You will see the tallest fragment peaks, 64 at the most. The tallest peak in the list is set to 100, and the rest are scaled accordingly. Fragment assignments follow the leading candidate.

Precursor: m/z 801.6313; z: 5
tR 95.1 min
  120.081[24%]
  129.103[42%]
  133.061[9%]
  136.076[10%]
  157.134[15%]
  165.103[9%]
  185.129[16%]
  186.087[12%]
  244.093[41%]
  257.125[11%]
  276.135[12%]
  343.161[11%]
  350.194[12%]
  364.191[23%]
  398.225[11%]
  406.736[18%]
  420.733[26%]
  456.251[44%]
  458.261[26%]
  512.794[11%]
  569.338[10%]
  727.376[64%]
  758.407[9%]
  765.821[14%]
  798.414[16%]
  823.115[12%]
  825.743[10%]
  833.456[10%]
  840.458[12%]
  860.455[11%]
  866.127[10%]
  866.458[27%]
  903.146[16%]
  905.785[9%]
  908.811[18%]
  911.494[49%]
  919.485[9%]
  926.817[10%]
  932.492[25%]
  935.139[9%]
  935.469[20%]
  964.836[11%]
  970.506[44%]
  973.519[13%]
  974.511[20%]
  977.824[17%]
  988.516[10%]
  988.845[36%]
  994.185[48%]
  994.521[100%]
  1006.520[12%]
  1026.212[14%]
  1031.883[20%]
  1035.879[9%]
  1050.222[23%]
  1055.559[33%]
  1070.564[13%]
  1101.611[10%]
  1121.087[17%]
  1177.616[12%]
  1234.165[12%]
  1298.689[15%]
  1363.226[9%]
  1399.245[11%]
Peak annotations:
120.081,immonium F
185.129,y2-H2O
186.087,internal AN
244.093,b2
257.125,internal QQ
343.161,b3
364.191,b6 2+
420.733,b7 2+
456.251,b8 2+
458.261,y5
512.794,b9 2+
727.376,b6
823.115,y21 3+
840.458,b7
866.127,y22 3+
866.458,y22 3+ M+1
908.811,y23 3+
911.494,b8
932.492,y24 3+
970.506,y25 3+
973.519,y9
994.185,y26 3+
994.521,y26 3+ M+1
1006.520,y17 2+
1031.883,y27 3+
1055.559,y28 3+
1070.564,y18 2+
1101.611,y10
1121.087,y19 2+
1177.616,y20 2+
1234.165,y21 2+
1298.689,y22 2+
Ranked matches:
1. DQVKQQIAIANAQELLTKMSEKC(cam)FKKC(cam)INKPGTAL, 99%
Mods: carbamidomethylation on C23 and carbamidomethylation on C27 | Molecular formula: C173H295N49O53S3 | Calculated mass: 4003.1057 Da | Precursor error: +3.6 ppm | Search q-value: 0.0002 | Protein: Mitochondrial import inner membrane translocase subunit (LOC113493127, A0A7E5VEL7) | Protein positions: 19-53 | Protein's organism: Trichoplusia ni | Observed mass: 4003.120 Da | Residues whose order the peaks leave open: D1-Q2, K4-Q6, M19-K25, C27-K30, P31-L35

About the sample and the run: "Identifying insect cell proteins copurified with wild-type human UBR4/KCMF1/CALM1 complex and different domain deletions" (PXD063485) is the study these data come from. This one is from Trichoplusia ni. Recorded for this sample: strain: High Five cells; material: purified recombinant human UBR4/KCMF1/CALM1 complex with copurified insect proteins; extract: HisTrap affinity and size-exclusion purification. Protease used: Asp-N. Spectra were recorded on Orbitrap Exploris 480 using HCD fragmentation.